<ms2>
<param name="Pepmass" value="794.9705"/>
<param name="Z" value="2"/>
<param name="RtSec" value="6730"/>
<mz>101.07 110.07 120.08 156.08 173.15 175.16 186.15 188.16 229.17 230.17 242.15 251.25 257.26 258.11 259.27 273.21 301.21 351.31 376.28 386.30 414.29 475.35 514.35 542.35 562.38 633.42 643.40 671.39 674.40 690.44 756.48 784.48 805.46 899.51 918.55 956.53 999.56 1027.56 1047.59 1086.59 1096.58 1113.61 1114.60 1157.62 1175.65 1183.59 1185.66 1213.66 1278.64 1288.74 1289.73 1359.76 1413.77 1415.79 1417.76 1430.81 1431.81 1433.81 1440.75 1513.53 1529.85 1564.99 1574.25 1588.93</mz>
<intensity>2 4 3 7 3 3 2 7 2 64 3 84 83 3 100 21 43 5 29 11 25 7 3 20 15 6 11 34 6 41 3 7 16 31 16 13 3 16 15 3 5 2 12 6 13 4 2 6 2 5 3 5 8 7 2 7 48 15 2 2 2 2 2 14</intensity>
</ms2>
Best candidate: [+229.1629]-AIQELDGASVK[+229.1629]
Confidence in the match: 99%
PTMs: a TMT 6/10/11-plex tag on the N-terminus and a TMT 6/10/11-plex tag on K11
Chemical formula: C64[13C]8H123N15[15N]2O22
Calculated monoisotopic mass: 1587.9238 Da
Error: +1.7 ppm
Backbone bonds with an ion: 10 of 10
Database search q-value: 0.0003
Protein: RNA-binding protein 4 (MGAL_10B084481, A0A8B6FIE8)
Residues whose order the peaks leave open: none
Fragment ions:
immonium Q: 101.07
cleaved tag: 230.17
int. IQ: 242.15
int. QE: 258.11
a1: 273.21
b1: 301.21
y1: 376.28
a2: 386.30
b2: 414.29
y2: 475.35
a3: 514.35
b3: 542.35
y3: 562.38
y4: 633.42
a4: 643.40
b4: 671.39
y5: 690.44
a5: 756.48
b5: 784.48
y6: 805.46
b6: 899.51
y7: 918.55
b7: 956.53
b8: 1027.56
y8: 1047.59
b9-H2O: 1096.58
b9: 1114.60
y9: 1175.65
a10: 1185.66
b10: 1213.66
y10: 1288.74
p: 1588.93

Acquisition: The biological material was derived from Mytilus galloprovincialis. Recorded for this sample: run type: fraction series; material: gills; mixed conditions: control, solvent control (acetone) and TDCPP 10 µg/L at 7 and 28 days; extract: high pH reversed-phase peptide fraction; fraction: fraction 4. Proteins were digested with trypsin. MS instrument: LTQ Orbitrap Elite.